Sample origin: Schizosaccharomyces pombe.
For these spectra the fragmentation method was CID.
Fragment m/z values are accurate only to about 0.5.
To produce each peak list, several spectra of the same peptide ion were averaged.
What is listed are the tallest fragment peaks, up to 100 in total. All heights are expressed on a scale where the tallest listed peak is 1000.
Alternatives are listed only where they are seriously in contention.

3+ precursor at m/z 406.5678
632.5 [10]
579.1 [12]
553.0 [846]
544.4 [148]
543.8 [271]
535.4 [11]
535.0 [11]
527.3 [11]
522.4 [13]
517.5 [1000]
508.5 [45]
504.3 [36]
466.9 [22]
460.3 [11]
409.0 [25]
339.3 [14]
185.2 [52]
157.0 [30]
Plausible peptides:
- IATDGQKPFLK, 99%
Chemical formula: C56H92N14O16; Calculated mass: 1216.6816 Da; Intensity explained: 90%; Cleavages seen: 5 of 10; Species: Schizosaccharomyces pombe; Order not shown by the fragments: D4-Q6, P8-K11
What each peak is:
ion	m/z
a2	157.0
b2	185.2
y8²⁺	466.9
y4	504.3
y9-H2O²⁺	508.5
y9²⁺	517.5
y10-H2O²⁺	543.8
y10²⁺	553.0
y5	632.5